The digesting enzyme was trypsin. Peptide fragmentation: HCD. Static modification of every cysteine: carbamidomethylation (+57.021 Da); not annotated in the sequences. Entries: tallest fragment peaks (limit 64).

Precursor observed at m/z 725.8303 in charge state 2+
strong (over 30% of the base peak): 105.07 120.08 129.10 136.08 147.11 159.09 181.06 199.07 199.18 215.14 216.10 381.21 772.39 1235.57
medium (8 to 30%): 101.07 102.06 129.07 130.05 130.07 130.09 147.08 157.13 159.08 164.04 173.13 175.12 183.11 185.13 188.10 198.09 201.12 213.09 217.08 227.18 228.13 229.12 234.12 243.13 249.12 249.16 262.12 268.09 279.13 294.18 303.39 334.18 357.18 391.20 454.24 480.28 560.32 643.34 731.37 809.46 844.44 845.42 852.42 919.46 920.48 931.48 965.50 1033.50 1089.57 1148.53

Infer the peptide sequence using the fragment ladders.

Since the precursor at m/z 725.8303 has charge 2+, its neutral mass is 1449.646 Da.

Reading from the C-terminal end, the y series starts at water plus a proton (19.018):
y1 147.11: +128.09 = K
y2 294.18: +147.07 = F
y3 381.21: +87.03 = S
y4 480.28: +99.07 = V
y5 643.34: +163.06 = Y
y6 772.39: +129.05 = E
y7 919.46: +147.07 = F
y8 1033.50: +114.04 = N
y9 1148.53: +115.03 = D
y10 1235.57: +87.04 = S
From the final y ion to the full peptide (MH+): 215.08 = a mass that would fit N + T, or Q + S

Sequence with mass gaps: {215.08}SDNFEYVSFK.

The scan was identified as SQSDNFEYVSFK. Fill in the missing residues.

- SQ: calculated 215.091, observed 215.08
Calculated mass 1449.641 Da; observed 1449.646 Da.

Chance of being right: 0.99
Interpreted peaks:
b2: 216.10
immonium Y: 136.08
y3: 381.21
immonium F: 120.08
y10: 1235.57
y1-H2O: 129.10
y1: 147.11
y6: 772.39
b2-NH3: 199.07
y5: 643.34
y4: 480.28
immonium E: 102.06
y1-NH3: 130.09
y2: 294.18
y8: 1033.50
y7: 919.46
immonium Q: 101.07
y9: 1148.53
a2: 188.10
VSF internal: 334.18
b2-H2O: 198.09